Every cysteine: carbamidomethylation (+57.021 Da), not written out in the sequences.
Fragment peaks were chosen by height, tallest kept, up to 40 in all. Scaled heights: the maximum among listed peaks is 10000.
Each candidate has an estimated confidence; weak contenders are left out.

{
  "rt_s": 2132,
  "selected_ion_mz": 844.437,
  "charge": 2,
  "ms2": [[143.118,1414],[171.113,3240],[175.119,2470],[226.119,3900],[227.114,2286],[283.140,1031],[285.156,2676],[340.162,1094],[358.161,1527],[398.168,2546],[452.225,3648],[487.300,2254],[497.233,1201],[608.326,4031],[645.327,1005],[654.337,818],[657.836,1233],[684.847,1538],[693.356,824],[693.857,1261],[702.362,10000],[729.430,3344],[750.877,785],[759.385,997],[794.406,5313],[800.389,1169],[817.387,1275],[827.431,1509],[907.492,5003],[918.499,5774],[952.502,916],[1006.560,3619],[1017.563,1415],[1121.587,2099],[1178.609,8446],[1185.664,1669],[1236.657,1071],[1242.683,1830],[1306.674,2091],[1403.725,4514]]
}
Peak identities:
  702.362 y13++
  1178.609 y11+
  794.406 y7+
  907.492 y8+
  1403.725 y13+
  608.326 y6+
  226.119 int(PQ)
  452.225 y5+
  1006.560 y9+
  171.113 b2+
  285.156 b3+
  398.168 int(PQGD)
  227.114 y2+
  1121.587 y10+
  1306.674 y12+
  143.118 a2+
  693.857 y13-H2O++ iso1
  497.233 int(PQGDV)
  340.162 int(NPQ)
  1236.657 b11+
  283.140 int(ANP)
  645.327 y12-NH3++
  759.385 y14++
  693.356 y13-H2O++
  750.877 y14-NH3++
Interpretation: VANPQGDVLWRPGAHA
Confidence in the match: 0.99
PTMs: none
Molecular formula: C75H114N24O21
Monoisotopic mass: 1686.8590 Da
Cleavages seen: 11 of 15
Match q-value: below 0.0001
From protein: Corrinoid adenosyltransferase (FRAAL5927, Q0RDB8)
Location: 175-190
Taxon: Frankia alni
Neutral mass: 1686.859 Da
Looks chimeric with: VAEM(+15.99)GPAVGSSTLAQVR [z=2] - y1+ 175.119, y9+ 918.499, y10+ 1017.563, y12+ 1185.664, y13+ 1242.683

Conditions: Taxonomy: Frankia alni ACN14a. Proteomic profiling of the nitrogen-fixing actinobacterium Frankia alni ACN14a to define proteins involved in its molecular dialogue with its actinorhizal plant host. The protease here was trypsin. Instrument = Q Exactive.